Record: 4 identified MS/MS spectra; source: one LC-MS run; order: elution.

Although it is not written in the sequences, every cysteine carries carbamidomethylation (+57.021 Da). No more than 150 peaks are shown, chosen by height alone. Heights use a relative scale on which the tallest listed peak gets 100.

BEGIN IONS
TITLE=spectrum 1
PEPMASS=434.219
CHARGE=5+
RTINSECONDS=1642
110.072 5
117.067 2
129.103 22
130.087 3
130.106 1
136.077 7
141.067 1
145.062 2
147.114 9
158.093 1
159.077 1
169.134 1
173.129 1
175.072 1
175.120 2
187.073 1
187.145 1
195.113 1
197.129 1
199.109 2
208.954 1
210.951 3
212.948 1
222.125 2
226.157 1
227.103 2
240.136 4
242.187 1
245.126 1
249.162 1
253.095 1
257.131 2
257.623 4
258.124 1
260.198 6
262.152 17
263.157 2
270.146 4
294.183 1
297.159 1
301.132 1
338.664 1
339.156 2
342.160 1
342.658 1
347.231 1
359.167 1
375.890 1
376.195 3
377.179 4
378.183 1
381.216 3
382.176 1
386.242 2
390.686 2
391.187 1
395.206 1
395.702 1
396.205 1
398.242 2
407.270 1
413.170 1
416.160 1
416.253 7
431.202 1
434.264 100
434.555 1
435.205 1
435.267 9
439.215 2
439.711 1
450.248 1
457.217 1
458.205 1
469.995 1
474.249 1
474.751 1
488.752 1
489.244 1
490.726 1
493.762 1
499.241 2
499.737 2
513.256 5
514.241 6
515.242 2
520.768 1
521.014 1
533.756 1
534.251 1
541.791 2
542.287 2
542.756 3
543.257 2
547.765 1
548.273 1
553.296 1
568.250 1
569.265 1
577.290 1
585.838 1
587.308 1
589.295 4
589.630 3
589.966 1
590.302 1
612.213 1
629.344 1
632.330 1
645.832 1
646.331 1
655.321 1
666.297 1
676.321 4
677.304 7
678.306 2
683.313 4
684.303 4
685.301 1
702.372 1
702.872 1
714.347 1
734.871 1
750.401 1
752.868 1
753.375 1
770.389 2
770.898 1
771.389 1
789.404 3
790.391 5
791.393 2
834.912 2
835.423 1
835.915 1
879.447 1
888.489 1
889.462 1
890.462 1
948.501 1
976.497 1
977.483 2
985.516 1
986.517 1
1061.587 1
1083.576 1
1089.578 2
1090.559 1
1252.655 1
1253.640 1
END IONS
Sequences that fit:
1) SGEKPEADRNPPVLYHN(deam)SR: 99%
Monoisotopic mass: 2166.0454 Da
Matched intensity: 28%
From protein: Nonsense-mediated mRNA decay factor SMG8 (SMG8, Q8ND04)
Residues the ladder does not order: S1-G2, E3-K4, D8-N10
Assigned peaks: y2 262.15; y5 677.30; immonium Y 136.08; y4 514.24; immonium H 110.07; y6 790.39; y15+++ 589.30; y4++ 257.62; y3 377.18; internal PEADRN 683.31; b10++ 542.76; y15+++ isotope 589.63; y1 175.12; b10++ isotope 543.26; b2 145.06; a2 117.07; y13++ 770.39; y5 isotope 678.31; y14++ 834.91; y6 isotope 791.39; y5++ 339.16; y2 isotope 263.16; y4 isotope 515.24; y7 889.46; y4++ isotope 258.12; y8 986.52; y15+++ 2nd isotope 589.97; internal ADRN 457.22; y1-NH3 158.09; b10-NH3++ 534.25; y8++ 493.76; y2-NH3 245.13; y6++ 395.70; internal PPV 294.18; b10-H2O++ 533.76; y15+++ 3rd isotope 590.30; internal PPVL 407.27; y6++ isotope 396.21; y12++ 734.87; y3 isotope 378.18; y3-H2O 359.17; internal YHN(deam) 416.16; y9 1083.58; y7 isotope 890.46; internal PEAD 413.17; y7+++ 297.16

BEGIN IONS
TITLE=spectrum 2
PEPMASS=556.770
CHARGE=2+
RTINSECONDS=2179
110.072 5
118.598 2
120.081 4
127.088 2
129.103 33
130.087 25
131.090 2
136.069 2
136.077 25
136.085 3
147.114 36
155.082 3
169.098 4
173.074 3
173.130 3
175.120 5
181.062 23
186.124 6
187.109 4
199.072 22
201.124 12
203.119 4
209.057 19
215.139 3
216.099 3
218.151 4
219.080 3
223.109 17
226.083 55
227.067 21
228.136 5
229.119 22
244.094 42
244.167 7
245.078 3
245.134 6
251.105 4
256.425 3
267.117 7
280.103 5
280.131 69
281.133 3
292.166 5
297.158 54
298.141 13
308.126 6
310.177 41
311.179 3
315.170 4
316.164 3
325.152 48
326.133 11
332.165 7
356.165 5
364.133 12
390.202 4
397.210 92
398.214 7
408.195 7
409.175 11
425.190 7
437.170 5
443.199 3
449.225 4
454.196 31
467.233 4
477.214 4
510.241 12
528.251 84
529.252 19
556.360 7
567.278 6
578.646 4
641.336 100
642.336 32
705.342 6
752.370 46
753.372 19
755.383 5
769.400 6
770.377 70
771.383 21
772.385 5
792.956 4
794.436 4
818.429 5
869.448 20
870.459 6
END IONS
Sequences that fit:
1) ENVQ(deam)LMSYK: 99%
Monoisotopic mass: 1111.5220 Da
Matched intensity: 71%
From protein: Nonsense-mediated mRNA decay factor SMG8 (SMG8, Q8ND04)
Residues the ladder does not order: E1-N2
Assigned peaks: y5 641.34; y3 397.21; y4 528.25; y6 770.38; b2-H2O 226.08; b3-H2O 325.15; y6-H2O 752.37; b2 244.09; y2 310.18; y1 147.11; y1-H2O 129.10; y5 isotope 642.34; b4-H2O 454.20; y1-NH3 130.09; immonium Y 136.08; internal VQ(deam) 229.12; y6 isotope 771.38; b2-NH3 227.07; y7 869.45; y6-H2O isotope 753.37; y4 isotope 529.25; internal SY-CO 223.11; y4-H2O 510.24; internal VQ(deam)-CO 201.12; b3-NH3 326.13; y3 isotope 398.21; internal LMS 332.17; internal LM 245.13; y7 isotope 870.46; b5-H2O 567.28; y6 2nd isotope 772.39; y2-H2O 292.17; internal SY 251.11; a3 315.17; y2 isotope 311.18; internal MS 219.08; a2 216.10; y1-NH3 isotope 131.09

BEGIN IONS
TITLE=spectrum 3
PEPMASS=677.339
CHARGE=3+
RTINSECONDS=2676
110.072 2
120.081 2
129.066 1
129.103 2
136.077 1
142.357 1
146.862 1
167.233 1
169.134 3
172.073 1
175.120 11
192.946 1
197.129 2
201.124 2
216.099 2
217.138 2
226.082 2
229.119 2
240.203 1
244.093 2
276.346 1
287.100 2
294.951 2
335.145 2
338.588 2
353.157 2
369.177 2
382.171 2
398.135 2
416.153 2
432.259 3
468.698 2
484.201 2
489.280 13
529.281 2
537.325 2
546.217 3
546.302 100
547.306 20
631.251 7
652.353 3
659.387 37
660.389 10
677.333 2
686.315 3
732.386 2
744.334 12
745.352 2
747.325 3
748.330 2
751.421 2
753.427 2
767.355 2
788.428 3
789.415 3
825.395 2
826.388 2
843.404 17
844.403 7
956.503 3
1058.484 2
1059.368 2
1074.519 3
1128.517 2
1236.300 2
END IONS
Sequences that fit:
1) SQHYDLVLN(deam)GNEIGGGSIR: 95%
2) SQHYDLVLNGN(deam)EIGGGSIR: 5%
Too few site-determining ions to place the modification firmly.
Monoisotopic mass: 2028.9865 Da
Matched intensity: 77%
From protein: Aspartate--tRNA ligase, mitochondrial (DARS2, Q6PI48)
Residues the ladder does not order: S1-Q2, Y4-D5, N9-N11, G16-I18
Assigned peaks (top candidate): y6 546.30; y7 659.39; y6 isotope 547.31; b7 843.40; y5 489.28; b6 744.33; y1 175.12; y7 isotope 660.39; b7 isotope 844.40; b5 631.25; y8 788.43; y4 432.26; b12++ 686.32; y11 1074.52; b3 353.16; internal NE 244.09; internal NE-H2O 226.08; b7-H2O 825.40; b2 216.10; immonium H 110.07; b3-H2O 335.15; internal N(deam)GN 287.10; internal DL 229.12; internal SI 201.12; immonium Y 136.08; internal GN 172.07

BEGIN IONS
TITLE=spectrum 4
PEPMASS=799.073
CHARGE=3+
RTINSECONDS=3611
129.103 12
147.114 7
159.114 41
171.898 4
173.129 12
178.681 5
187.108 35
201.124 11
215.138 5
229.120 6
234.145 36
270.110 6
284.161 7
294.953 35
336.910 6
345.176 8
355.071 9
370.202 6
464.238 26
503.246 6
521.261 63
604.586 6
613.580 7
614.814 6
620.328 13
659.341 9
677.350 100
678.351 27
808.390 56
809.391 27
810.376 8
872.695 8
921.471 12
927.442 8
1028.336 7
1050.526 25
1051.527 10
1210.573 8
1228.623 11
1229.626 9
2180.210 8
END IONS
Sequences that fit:
1) SVLGSEN(deam)GVTSLTVELMGVGTESK: 90%
Monoisotopic mass: 2394.1836 Da
Matched intensity: 81%
From protein: Centrosomal protein of 76 kDa (CEP76, Q8TAP6)
Residues the ladder does not order: S1-V2, L3-V14, T21-E22
Assigned peaks: y7 677.35; y5 521.26; y8 808.39; a2 159.11; y2 234.15; b2 187.11; y7 isotope 678.35; y8 isotope 809.39; y4 464.24; y10 1050.53; y6 620.33; y9 921.47; internal VT-CO 173.13; y1-H2O 129.10; internal VT 201.12; b13-H2O 1228.62; y10 isotope 1051.53; b13-H2O isotope 1229.63; y7-H2O 659.34; y3-H2O 345.18; b10-H2O 927.44; y1 147.11; y5-H2O 503.25; internal VE 229.12; internal LT 215.14

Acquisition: Sampled organism(s): Homo sapiens. Digestion protease: trypsin. Fragmentation was carried out by HCD.